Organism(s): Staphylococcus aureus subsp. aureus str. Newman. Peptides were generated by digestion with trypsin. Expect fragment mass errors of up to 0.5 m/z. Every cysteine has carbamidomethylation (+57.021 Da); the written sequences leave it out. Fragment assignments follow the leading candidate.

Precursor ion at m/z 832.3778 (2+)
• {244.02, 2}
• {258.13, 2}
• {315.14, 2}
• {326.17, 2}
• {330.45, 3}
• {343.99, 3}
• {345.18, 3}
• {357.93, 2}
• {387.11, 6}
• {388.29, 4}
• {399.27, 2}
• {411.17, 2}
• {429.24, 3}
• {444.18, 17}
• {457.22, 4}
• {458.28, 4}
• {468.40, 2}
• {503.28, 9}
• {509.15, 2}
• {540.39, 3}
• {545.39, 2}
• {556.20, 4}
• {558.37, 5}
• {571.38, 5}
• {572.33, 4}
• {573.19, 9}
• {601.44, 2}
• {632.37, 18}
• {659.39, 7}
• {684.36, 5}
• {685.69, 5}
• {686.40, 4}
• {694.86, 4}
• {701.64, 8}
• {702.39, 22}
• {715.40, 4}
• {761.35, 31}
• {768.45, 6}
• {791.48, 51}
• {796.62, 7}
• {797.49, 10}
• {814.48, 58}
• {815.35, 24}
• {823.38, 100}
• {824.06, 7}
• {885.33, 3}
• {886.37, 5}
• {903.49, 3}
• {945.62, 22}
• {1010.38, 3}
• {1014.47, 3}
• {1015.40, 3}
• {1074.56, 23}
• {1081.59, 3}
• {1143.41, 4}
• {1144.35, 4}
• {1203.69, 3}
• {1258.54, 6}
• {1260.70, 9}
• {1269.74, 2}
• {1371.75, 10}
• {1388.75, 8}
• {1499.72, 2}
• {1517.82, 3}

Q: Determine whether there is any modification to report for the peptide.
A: Yes. Mods: oxidation on M2.

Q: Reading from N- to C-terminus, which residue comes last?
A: Lysine [K].

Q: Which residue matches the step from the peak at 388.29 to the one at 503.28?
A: Peak-to-peak difference 114.99; matches aspartate (D), residue mass 115.03.

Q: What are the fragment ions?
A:
ion	m/z
y3	388.29
y4	503.28
y5	632.37
y6	761.35
y8	945.62
y9	1074.56
y10	1203.69
y11	1260.70
y12	1388.75
y12²⁺	694.86
y13²⁺	768.45
b8	903.49
b3-NH3	387.11
b4-NH3	444.18
b5-NH3	573.19
b6-NH3	702.39
b8-H2O	885.33
b8-NH3	886.37
b9-H2O	1014.47
b10-H2O	1143.41
b11-H2O	1258.54
b13-H2O	1499.72
y7-H2O or b7-H2O	814.48
y12-NH3 or b12-H2O	1371.75
p-H2O²⁺	823.38
b10-H2O isotope	1144.35

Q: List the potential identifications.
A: {"QM[+15.9949]QGEEIAEEDLQK": "99%"}

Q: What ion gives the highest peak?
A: Identity of m/z 823.38: p-H2O²⁺ - the whole peptide after loss of water.

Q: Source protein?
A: UPF0342 protein NWMN_1737 (NWMN_1737, A6QI27), residues 56 to 69.

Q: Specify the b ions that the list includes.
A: b8.

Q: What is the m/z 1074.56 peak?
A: m/z 1074.56 is assigned as y9, that is, the last 9 residues (EIAEEDLQK), charge 1+.